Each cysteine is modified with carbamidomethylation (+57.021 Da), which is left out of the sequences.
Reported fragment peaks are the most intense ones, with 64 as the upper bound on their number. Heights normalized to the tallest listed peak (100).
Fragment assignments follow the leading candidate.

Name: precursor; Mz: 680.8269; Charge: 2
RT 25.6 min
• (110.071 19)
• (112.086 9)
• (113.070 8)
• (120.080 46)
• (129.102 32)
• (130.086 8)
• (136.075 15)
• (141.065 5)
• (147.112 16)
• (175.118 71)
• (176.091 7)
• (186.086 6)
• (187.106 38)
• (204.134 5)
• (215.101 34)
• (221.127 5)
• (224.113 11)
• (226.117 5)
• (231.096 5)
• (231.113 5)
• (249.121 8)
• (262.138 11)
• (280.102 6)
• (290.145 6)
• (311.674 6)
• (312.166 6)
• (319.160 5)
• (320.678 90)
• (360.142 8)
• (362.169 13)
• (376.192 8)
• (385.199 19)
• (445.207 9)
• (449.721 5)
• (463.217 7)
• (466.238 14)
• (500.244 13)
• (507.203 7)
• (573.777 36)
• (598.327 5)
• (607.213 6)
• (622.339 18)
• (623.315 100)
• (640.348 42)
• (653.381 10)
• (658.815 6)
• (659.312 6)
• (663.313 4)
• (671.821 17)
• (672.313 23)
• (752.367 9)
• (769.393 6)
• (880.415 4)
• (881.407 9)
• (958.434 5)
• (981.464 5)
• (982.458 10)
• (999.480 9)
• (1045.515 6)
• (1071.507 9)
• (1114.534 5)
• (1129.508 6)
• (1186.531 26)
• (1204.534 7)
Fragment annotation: y1 +R at 175.118, y2 +D at 290.145, y5 +PPR at 640.348, y5++ at 320.678, y6 +E at 769.393, y6++ at 385.199, y7++ +E at 449.721, y8 +T at 999.480, y8++ at 500.244, y9++ +F at 573.777, y10++ +V at 623.315, b2 +DV at 215.101, b3 +F at 362.169, b4 +T at 463.217, b9 at 1071.507, b10 +D at 1186.531, y5-H2O at 622.339, y5-H2O++ at 311.674, y5-NH3++ at 312.166, y6-NH3 at 752.367, y6-H2O++ at 376.192, y7-H2O at 880.415, y7-NH3 at 881.407, y8-H2O at 981.464, y8-NH3 at 982.458, b4-H2O at 445.207, a2 at 187.106, precursor-H2O++ at 671.821, precursor-NH3++ at 672.313, int. FT-CO at 221.127, int. TE at 231.096, int. FT-H2O at 231.113, int. FT at 249.121, int. PPRD at 466.238, int. FTEE at 507.203, R-NH3 immonium at 112.086, F immonium at 120.080
Candidates:
1) DVFTEEPPRDR | 0.99
PTMs: none
Formula: C58H89N17O21
Theoretical neutral mass: 1359.6419 Da
Precursor error: -1.9 ppm
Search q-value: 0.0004
Protein: D-3-phosphoglycerate dehydrogenase (PHGDH, O43175)
Protein's organism: Homo sapiens
Observed mass: 1359.639 Da
Specificity: one end was not made by the enzyme

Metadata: The material is from Homo sapiens. Sample details: strain: HepG2; material: cell lysate; genotype: stable expression of FLAG-tagged CAD; treatment: pull-down with bait FLAG-CAD; extract: anti-FLAG M2 affinity purification, on-bead tryptic digest. The digesting enzyme was trypsin. Spectra were recorded on Q Exactive using HCD fragmentation.